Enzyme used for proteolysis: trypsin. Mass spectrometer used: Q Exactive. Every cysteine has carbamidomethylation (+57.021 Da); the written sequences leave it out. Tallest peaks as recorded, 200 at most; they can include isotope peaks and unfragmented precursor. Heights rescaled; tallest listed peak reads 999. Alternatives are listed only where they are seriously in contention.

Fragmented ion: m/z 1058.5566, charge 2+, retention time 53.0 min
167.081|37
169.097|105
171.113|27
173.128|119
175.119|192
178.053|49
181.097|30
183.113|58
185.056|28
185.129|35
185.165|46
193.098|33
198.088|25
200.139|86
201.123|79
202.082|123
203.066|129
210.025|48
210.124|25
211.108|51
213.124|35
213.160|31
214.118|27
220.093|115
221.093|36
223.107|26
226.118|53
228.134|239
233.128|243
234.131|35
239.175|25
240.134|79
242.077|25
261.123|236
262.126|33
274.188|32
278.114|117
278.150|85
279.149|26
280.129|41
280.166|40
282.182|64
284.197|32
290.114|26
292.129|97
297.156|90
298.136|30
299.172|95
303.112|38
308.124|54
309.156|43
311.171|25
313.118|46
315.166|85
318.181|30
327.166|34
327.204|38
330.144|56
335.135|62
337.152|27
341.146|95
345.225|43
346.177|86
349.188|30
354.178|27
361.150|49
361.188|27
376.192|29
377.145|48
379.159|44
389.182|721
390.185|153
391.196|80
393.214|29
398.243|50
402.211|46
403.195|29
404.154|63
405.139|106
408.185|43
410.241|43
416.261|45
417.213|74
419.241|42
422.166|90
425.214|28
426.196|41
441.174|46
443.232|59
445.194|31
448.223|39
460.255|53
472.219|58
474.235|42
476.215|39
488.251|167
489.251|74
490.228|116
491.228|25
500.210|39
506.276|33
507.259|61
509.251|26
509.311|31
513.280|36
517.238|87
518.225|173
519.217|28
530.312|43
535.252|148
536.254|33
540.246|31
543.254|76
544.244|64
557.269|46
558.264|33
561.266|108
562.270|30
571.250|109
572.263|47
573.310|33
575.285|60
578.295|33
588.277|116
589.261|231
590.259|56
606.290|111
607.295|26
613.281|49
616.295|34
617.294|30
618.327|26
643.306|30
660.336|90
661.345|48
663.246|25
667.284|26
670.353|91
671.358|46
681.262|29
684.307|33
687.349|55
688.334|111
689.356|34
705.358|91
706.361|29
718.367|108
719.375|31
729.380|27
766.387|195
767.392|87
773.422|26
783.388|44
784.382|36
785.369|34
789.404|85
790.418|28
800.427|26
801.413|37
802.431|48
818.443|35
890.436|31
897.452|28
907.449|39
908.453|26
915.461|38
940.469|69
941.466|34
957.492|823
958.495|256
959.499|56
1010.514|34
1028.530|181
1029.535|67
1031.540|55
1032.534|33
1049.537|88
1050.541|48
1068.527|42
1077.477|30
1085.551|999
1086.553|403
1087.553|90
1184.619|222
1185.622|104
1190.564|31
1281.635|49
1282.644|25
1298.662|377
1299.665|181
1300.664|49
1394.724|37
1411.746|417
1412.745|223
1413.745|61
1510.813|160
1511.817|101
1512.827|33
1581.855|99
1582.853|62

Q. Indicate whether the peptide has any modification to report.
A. No modifications to list.

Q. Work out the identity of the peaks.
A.
175.119,y1
274.188,y2
345.225,y3
416.261,y4
718.367,y7
789.404,y8
957.492,y10
1028.530,y11
1085.551,y12
1184.619,y13
1298.662,y14
1411.746,y15
1510.813,y16
1581.855,y17
308.124,b3
422.166,b4
535.252,b5
606.290,b6
705.358,b7
818.443,b8
513.280,y5-NH3
940.469,y10-NH3
1068.527,y12-NH3
1281.635,y14-NH3
1394.724,y15-NH3
290.114,b3-H2O
404.154,b4-H2O
405.139,b4-NH3
517.238,b5-H2O
518.225,b5-NH3
588.277,b6-H2O
589.261,b6-NH3
687.349,b7-H2O
688.334,b7-NH3
800.427,b8-H2O
801.413,b8-NH3
915.461,b9-NH3
280.129,a3
507.259,a5
578.295,a6
1049.537,precursor-H2O++
169.097,internal-AP
171.113,internal-AV
185.129,internal-LA
185.165,internal-VL-CO
193.098,internal-GY-CO
200.139,internal-NL-CO
213.160,internal-VL
214.118,internal-NV
221.093,internal-GY
226.118,internal-GAP
228.134,internal-NL
240.134,internal-APA
278.114,internal-YN
284.197,internal-LAV
297.156,internal-GAPA
299.172,internal-NLA
303.112,internal-GMN
311.171,internal-APAA
327.204,internal-VLN
335.135,internal-GYN
391.196,internal-YNL
448.223,internal-GYNL
536.254,b5 iso1
590.259,b6-NH3 iso1
607.295,b6 iso1
706.361,b7 iso1
719.375,y7 iso1
941.466,y10-NH3 iso1
958.495,y10 iso1
959.499,y10 iso2
1029.535,y11 iso1
1086.553,y12 iso1
1087.553,y12 iso2
1185.622,y13 iso1
1282.644,y14-NH3 iso1
1299.665,y14 iso1
1300.664,y14 iso2
1412.745,y15 iso1
1413.745,y15 iso2
1511.817,y16 iso1
1512.827,y16 iso2
1582.853,y17 iso1

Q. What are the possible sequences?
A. SGYNLAVLNVGAPAAGMNAAVR (0.99)

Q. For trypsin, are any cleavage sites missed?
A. No, none.

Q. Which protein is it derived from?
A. ATP-dependent 6-phosphofructokinase (pfkm.S, Q6DD69), residues 427 to 448 (other genes whose proteins hold it: 3).

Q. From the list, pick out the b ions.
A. b3, b4, b5, b6, b7 and b8.